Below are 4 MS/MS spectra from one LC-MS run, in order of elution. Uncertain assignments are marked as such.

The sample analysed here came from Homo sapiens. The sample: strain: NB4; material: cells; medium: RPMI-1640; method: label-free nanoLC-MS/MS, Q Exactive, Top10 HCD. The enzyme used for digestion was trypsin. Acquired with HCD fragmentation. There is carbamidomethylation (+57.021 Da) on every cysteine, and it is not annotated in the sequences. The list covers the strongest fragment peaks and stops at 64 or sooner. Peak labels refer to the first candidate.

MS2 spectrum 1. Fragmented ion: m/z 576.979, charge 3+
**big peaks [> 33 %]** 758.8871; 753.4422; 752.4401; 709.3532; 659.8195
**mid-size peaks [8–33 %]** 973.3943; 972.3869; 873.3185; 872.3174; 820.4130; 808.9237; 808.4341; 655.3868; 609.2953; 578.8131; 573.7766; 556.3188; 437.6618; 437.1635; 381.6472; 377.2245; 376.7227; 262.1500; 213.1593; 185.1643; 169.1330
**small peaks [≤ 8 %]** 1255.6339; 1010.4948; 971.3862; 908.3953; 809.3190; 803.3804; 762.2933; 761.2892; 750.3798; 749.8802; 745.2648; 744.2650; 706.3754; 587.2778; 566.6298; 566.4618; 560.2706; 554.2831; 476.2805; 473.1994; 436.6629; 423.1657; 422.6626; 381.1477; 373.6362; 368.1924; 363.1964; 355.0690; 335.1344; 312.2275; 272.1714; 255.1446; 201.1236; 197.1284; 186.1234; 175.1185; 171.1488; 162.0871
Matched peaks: 175.1185 [y1] | 185.1643 [a2] | 213.1593 [b2] | 262.1500 [y2] | 312.2275 [b3] | 573.7766 [y10^2+] | 609.2953 [y11^2+] | 659.8195 [y12^2+] | 709.3532 [y13^2+] | 749.8802 [y14-18^2+] | 750.3798 [y14-17^2+] | 758.8871 [y14^2+]
Best candidate: IVVVTAGVRQ(deam)QEGESR
Confidence: 65%
Close rivals: IVVVTAGVRQQ(deam)EGESR 35%

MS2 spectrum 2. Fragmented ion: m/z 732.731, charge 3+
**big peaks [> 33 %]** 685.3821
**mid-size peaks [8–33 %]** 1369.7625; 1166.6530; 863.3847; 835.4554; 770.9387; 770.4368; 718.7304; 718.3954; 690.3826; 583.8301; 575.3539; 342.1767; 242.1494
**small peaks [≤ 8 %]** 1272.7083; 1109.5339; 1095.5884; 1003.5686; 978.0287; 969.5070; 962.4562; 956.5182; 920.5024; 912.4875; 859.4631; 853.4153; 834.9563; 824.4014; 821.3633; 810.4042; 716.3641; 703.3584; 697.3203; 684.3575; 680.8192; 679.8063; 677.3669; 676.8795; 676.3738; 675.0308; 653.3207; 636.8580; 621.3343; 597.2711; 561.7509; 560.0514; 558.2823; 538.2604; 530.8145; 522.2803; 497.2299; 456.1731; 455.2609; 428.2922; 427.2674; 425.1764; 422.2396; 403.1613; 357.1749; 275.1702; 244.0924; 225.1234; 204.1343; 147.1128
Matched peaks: 147.1128 [y1] | 204.1343 [y2] | 225.1234 [b2-17] | 242.1494 [b2] | 244.0924 [int(QD)] | 275.1702 [y3] | 357.1749 [b3] | 422.2396 [y4] | 530.8145 [y9^2+] | 636.8580 [y11^2+] | 676.3738 [y12-18^2+] | 676.8795 [y12-17^2+] | 685.3821 [y12^2+] | 697.3203 [b6-17] | 770.4368 [y14^2+] | 770.9387 [y14^2+ isotope] | 810.4042 [b7-17] | 834.9563 [y15^2+] | 835.4554 [y15^2+ isotope] | 920.5024 [y16^2+] | 969.5070 [y17-17^2+] | 978.0287 [y17^2+] | 1272.7083 [y11] | 1369.7625 [y12]
Best candidate: IQDK(carb)EGIPPDQQRLIFAGK
Confidence: 85%
Close rivals: (carb)-IQDKEGIPPDQQRLIFAGK 15%

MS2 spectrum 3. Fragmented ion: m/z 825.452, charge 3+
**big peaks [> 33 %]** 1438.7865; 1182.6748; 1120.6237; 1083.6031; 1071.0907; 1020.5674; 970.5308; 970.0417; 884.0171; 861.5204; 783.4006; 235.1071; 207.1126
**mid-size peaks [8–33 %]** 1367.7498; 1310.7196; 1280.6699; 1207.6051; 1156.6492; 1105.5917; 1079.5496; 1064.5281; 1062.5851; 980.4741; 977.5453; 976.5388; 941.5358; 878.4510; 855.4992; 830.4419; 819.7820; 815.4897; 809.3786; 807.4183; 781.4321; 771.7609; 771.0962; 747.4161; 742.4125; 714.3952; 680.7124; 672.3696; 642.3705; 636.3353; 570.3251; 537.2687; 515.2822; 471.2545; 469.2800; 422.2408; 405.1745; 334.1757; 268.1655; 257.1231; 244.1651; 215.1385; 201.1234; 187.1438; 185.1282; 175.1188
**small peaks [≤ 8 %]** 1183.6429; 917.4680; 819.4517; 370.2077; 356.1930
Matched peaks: 175.1188 [y1] | 187.1438 [int(TL-28)] | 201.1234 [int(VT)] | 207.1126 [a2] | 215.1385 [int(TL)] | 235.1071 [b2] | 334.1757 [b3] | 714.3952 [y19^3+] | 747.4161 [y20^3+] | 771.0962 [y21^3+] | 807.4183 [b15^2+] | 815.4897 [y14^2+] | 819.4517 [prec-18^3+] | 819.7820 [prec-17^3+] | 861.5204 [y7] | 884.0171 [y15^2+] | 941.5358 [y16^2+] | 970.0417 [y17^2+] | 976.5388 [y8] | 977.5453 [y8 isotope] | 1020.5674 [y18^2+] | 1062.5851 [y19-17^2+] | 1071.0907 [y19^2+] | 1120.6237 [y20^2+]
Best candidate: YAVTTGDHGIIRTLDLPIYVTR
Confidence: 90%

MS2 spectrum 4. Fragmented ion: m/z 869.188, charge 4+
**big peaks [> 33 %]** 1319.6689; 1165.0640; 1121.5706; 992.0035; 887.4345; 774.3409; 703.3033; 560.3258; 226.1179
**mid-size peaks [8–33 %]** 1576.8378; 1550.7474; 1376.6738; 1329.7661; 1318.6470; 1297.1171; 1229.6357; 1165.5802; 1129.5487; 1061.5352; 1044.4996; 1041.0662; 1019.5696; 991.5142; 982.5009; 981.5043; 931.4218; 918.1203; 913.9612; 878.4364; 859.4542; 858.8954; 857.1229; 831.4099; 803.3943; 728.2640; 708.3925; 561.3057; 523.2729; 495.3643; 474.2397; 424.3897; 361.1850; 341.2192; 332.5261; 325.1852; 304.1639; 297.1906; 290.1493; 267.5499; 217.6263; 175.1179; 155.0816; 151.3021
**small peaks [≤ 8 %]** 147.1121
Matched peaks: 155.0816 [b2] | 175.1179 [y1] | 226.1179 [b3] | 297.1906 [a4] | 304.1639 [int(GVF)] | 325.1852 [b4] | 341.2192 [int(AVGI)] | 474.2397 [y4] | 703.3033 [y6] | 774.3409 [y7] | 831.4099 [y22^3+] | 887.4345 [y8] | 913.9612 [y16^2+] | 982.5009 [b11] | 992.0035 [y18^2+] | 1121.5706 [y20^2+] | 1129.5487 [y10] | 1165.0640 [y21^2+] | 1297.1171 [y23^2+]
Best candidate: GPAVGIDLGTTYSCVGVFQ(deam)HGKVEIIANDQGNR
Confidence: 80%
Close rivals: GPAVGIDLGTTYSCVGVFQHGKVEIIANDQGNR via the M+1 peak 10%